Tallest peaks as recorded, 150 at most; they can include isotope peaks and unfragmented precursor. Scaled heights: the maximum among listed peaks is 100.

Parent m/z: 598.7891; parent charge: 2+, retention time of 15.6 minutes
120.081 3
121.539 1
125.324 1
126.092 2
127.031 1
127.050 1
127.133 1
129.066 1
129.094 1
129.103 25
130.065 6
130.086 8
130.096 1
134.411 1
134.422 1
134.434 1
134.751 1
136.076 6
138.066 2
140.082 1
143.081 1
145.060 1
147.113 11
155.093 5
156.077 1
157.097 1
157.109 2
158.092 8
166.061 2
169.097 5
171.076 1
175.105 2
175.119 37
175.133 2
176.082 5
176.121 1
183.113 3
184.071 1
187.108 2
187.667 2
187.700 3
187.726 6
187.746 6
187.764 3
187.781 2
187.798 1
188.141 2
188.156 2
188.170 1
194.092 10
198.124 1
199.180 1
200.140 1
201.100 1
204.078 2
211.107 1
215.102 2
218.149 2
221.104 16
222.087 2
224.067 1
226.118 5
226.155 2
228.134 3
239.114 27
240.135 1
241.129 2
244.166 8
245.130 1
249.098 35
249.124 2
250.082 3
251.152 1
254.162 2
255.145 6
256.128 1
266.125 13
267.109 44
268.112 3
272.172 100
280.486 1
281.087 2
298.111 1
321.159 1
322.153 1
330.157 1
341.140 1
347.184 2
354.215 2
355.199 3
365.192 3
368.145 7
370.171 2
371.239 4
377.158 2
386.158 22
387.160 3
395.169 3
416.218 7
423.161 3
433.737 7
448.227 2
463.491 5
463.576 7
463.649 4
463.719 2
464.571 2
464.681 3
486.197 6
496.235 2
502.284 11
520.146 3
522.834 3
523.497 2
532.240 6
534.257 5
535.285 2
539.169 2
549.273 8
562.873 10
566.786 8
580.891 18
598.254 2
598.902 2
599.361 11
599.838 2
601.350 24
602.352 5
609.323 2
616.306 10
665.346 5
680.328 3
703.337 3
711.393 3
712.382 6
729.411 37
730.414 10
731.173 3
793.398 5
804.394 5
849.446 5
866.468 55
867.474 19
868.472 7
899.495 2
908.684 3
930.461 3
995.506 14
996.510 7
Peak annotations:
ion	m/z
y1 +R	175.119
y5	665.346
y6 +Q	793.398
y7 +H	930.461
b2 +HE	267.109
y1-H2O	157.109
y1-NH3	158.092
y5-CH4SO	601.350
y6-CH4SO	729.411
y7-CH4SO	866.468
y8-CH4SO	995.506
b2-H2O	249.098
b3-H2O	386.158
a2	239.114
prec-CH4SO++	566.786
internal HQV	365.192
internal EHQ-H2O	377.158
internal EHQ	395.169
y1 13C	176.121
b2 13C	268.112
b3-H2O 13C	387.160
y5-CH4SO 13C	602.352
y6-CH4SO 13C	730.414
y7-CH4SO 13C	867.474
y7-CH4SO 13C2	868.472
y8-CH4SO 13C	996.510
Sequence: HEHQVM(ox)LMR [0.80] / HEHQVMLM(ox)R [0.15]
Too few site-determining ions to place the modification firmly.
Source protein: Non-POU domain-containing octamer-binding protein (NONO, Q15233)
Position in protein: 305-313
Protein's organism: Homo sapiens
Observed mass: 1195.564 Da

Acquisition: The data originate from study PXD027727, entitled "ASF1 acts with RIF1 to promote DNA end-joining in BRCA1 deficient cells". Sample organism: Homo sapiens. Enzymatic digestion was performed using trypsin. Mass spectrometer: Q Exactive HF. Fragmentation method: HCD.